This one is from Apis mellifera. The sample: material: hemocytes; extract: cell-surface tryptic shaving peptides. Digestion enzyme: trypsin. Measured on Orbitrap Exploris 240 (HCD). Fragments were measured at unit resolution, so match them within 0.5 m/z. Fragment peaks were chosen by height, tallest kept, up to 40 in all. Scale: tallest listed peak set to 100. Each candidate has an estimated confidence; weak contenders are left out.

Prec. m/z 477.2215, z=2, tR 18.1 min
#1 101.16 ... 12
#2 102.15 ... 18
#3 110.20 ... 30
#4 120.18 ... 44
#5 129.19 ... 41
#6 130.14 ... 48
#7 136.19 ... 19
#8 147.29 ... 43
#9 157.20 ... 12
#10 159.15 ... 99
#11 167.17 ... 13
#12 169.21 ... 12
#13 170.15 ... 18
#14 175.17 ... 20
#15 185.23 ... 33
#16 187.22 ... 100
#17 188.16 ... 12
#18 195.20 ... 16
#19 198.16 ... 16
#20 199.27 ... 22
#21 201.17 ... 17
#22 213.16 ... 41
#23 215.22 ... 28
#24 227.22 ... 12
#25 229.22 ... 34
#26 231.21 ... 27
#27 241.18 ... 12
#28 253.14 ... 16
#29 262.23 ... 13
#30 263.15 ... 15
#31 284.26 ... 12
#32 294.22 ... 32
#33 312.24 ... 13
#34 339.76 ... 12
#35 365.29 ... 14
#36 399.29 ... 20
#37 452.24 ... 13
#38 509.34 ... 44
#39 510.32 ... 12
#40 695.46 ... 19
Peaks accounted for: 147.29 y1 +K, 294.22 y2 +F, 365.29 y3 +A, 452.24 y4 +S, 509.34 y5 +G, 695.46 y6 +W, 129.19 y1-H2O, 241.18 b2-H2O, 102.15 a1, 231.21 a2, 120.18 Imm-F, 159.15 Imm-W, 510.32 y5 isotope
Leading candidate: EEWGSAFK
Chance of being right: 99%
Modified residues: none | Monoisotopic mass: 952.4290 Da | Precursor error: -0.6 ppm | Intensity explained: 40% | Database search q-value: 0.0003 | Organism: Apis mellifera | Precursor neutral mass: 952.428 Da | Order taken from the database: none